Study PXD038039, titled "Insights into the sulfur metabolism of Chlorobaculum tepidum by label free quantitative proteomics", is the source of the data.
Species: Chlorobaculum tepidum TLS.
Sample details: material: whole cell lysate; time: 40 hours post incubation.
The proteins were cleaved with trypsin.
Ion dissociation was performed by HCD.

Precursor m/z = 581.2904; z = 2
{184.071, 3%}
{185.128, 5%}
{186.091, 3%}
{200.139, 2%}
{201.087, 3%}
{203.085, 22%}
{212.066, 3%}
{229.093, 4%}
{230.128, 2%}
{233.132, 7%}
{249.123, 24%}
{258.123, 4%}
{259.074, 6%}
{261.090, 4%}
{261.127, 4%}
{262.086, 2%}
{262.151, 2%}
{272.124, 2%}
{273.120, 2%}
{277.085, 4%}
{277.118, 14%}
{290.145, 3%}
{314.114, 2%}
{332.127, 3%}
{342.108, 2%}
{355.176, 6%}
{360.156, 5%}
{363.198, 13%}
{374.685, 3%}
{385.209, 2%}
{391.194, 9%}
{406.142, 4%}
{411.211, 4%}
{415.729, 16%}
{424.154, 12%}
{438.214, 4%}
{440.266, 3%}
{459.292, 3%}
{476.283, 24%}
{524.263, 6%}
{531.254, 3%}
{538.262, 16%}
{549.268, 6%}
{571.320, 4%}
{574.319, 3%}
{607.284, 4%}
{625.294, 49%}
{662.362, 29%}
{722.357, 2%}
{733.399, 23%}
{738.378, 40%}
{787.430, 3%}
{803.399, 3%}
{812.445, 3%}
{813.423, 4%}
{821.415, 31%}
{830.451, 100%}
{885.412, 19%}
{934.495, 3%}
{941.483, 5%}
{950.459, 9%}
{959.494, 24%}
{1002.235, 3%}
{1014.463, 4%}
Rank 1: AMEPAWITSR
Estimated confidence: almost certain, 99%
Monoisotopic mass: 1160.5648 Da
Error: +1.2 ppm
Matched intensity: 45%
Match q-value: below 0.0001
Source protein: Large ribosomal subunit protein uL16 (rplP, Q8KAH9)
Location: 36-45
Order not shown by the fragments: A1-M2, S9-R10
Peak assignments: [(203.085, "b2"), (230.128, "internal AW-CO"), (258.123, "internal AW"), (261.090, "internal ME"), (262.151, "y2"), (314.114, "b3-H2O"), (332.127, "b3"), (355.176, "internal PAW"), (363.198, "y3"), (415.729, "y7++"), (476.283, "y4"), (662.362, "y5"), (733.399, "y6"), (812.445, "y7-H2O"), (813.423, "y7-NH3"), (830.451, "y7"), (941.483, "y8-H2O"), (959.494, "y8")]
Looks chimeric with: FEM(ox)LSFTDR, charge 2, m/z 581.27; its peaks: b2 277.118, y2 290.145, y3 391.194, b3 424.154, y4 538.262, y5 625.294, y6 738.378, y7 885.412